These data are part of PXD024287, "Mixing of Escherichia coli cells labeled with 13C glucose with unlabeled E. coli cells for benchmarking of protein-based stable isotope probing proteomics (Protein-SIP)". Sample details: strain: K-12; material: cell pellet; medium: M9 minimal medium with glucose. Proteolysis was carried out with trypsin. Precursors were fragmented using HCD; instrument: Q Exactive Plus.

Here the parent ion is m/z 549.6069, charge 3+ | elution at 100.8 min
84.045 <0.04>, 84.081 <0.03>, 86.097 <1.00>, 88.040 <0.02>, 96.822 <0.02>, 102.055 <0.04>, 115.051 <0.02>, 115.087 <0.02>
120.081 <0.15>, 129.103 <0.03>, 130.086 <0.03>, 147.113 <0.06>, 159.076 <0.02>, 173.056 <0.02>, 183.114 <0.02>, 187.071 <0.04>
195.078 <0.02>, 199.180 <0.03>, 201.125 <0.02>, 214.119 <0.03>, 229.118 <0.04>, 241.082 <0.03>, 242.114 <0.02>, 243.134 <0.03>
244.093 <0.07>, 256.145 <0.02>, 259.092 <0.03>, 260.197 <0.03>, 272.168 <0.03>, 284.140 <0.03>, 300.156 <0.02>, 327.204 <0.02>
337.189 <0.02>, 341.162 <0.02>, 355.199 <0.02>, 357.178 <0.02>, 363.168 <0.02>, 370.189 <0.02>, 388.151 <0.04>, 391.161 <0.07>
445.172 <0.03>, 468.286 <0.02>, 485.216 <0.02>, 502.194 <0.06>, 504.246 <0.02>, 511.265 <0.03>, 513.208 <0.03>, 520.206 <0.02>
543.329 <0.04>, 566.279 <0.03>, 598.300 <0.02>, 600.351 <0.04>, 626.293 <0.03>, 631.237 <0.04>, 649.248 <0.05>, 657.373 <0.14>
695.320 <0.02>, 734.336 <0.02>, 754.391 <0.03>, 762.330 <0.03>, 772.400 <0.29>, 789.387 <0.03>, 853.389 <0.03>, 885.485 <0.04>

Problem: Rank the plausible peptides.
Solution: EEFGGELIDGGPWLK
Posterior probability: 0.99

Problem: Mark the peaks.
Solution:
m/z 86.097: imm. L/I
m/z 772.400: y7
m/z 120.081: imm. F
m/z 657.373: y6
m/z 391.161: internal EFGG
m/z 244.093: internal GGE
m/z 147.113: y1
m/z 502.194: b5-H2O
m/z 649.248: b6
m/z 84.045: imm. E-H2O
m/z 543.329: y4
m/z 631.237: b6-H2O
m/z 885.485: y8
m/z 600.351: y5
m/z 187.071: internal GE
m/z 229.118: internal ID
m/z 102.055: a1
m/z 388.151: b3-H2O
m/z 129.103: y1-H2O
m/z 260.197: y2
m/z 762.330: b7
m/z 445.172: b4-H2O
m/z 284.140: internal PW
m/z 84.081: imm. K-NH3
m/z 241.082: b2-H2O
m/z 130.086: y1-NH3
m/z 259.092: b2
m/z 243.134: internal EL
m/z 754.391: y7-H2O
m/z 272.168: y4++
m/z 520.206: b5
m/z 115.051: internal GG
m/z 300.156: internal GEL
m/z 256.145: internal PW-CO
m/z 357.178: internal GGEL
m/z 201.125: internal ID-CO
m/z 173.056: internal DG
m/z 159.076: internal GE-CO
m/z 341.162: internal GPW
m/z 734.336: a7
m/z 88.040: imm. D

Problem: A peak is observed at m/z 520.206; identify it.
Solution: The m/z 520.206 peak is b5, meaning the first 5 residues (EEFGG), charge 1+.